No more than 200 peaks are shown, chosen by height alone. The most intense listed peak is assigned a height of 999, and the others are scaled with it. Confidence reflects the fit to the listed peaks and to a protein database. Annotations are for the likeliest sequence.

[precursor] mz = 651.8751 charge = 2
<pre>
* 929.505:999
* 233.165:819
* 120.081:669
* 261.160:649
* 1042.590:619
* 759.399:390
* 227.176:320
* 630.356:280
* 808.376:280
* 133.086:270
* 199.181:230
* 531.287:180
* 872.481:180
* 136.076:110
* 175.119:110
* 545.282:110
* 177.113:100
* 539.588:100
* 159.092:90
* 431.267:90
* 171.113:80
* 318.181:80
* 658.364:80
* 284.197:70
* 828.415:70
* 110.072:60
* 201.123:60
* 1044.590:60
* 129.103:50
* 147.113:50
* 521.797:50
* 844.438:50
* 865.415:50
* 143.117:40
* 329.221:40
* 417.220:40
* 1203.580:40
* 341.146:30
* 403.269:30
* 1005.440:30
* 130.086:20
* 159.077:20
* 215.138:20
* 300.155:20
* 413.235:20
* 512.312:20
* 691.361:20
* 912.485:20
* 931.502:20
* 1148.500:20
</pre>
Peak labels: 175.119 y1, 531.287 y4, 630.356 y5, 759.399 y6, 872.481 y7, 929.505 y8, 1042.590 y9, 521.797 y9++, 261.160 b2, 431.267 b4, 912.485 y8-NH3, 233.165 a2, 403.269 a4, 143.117 int(IG-CO), 171.113 int(IG), 199.181 int(LI-CO), 227.176 int(LI), 284.197 int(LIG), 300.155 int(GLE), 120.081 F immonium
Proposed peptides:
* FLIGLEVVQER (confident, 99%)
Modified residues: none
Chemical formula: C60H99N15O17
Theoretical neutral mass: 1301.7343 Da
Mass error: +1.0 ppm
Explained intensity: 74%
From protein: A-kinase anchor protein SPHKAP (Sphkap, Q6NSW3)
Protein positions: 176-186
Observed mass: 1301.736 Da
Order not fixed by the main ion series: F1-L2, V8-E10

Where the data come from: Taxonomy: Mus musculus. Digestion was done with trypsin. These spectra were measured on Q Exactive.